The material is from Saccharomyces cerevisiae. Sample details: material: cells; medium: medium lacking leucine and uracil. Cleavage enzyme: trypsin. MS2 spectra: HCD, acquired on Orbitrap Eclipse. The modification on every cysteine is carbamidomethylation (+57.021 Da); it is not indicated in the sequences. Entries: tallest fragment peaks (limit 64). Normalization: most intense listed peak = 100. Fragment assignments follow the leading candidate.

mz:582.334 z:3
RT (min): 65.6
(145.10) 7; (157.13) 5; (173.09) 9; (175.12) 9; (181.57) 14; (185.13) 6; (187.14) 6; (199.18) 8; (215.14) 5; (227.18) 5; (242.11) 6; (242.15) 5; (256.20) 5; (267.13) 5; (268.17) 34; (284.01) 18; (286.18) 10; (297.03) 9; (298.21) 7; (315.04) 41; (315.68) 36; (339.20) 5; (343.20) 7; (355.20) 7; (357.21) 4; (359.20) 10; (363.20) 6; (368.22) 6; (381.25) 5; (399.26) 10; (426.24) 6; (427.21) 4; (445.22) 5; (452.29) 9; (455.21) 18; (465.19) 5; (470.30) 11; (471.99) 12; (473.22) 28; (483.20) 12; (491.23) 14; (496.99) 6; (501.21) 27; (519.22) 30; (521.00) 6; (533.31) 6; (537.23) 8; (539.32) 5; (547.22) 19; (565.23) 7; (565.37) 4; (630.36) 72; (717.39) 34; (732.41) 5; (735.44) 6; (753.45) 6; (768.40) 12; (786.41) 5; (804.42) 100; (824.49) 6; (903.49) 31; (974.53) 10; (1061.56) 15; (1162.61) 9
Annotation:
- y1+ +R, 175.12
- y3+ +TS, 363.20
- y4+ +K[+42.0106], 533.31
- y5+ +P, 630.36
- y5++, 315.68
- y6+ +S, 717.39
- y6++, 359.20
- y7+ +S, 804.42
- y8+ +V, 903.49
- y9+ +A, 974.53
- y10+ +S, 1061.56
- y11+ +T, 1162.61
- b2+ +AT, 173.09
- b3+ +I, 286.18
- b4+ +L, 399.26
- b5+ +A, 470.30
- y7-H2O+, 786.41
- b3-H2O+, 268.17
- b4-H2O+, 381.25
- b5-H2O+, 452.29
- b6-H2O+, 565.37
- b8-H2O+, 753.45
- b9-H2O+, 824.49
- a2+, 145.10
- LA-CO internal, 157.13
- LA internal, 185.13
- TI-CO internal, 187.14
- IL-CO internal, 199.18
- TI internal, 215.14
- IL internal, 227.18
- ILA internal, 298.21
- SPK[+42.0106] internal, 355.20
Top hit: ATILALTSAVSSPK[+42.0106]TSR
Posterior probability: 0.99
Calculated monoisotopic mass: 1743.9731 Da; From protein: Translation initiation factor eIF2B subunit delta (GCD2, P12754); Taxon: Saccharomyces cerevisiae; Neutral mass: 1743.980 Da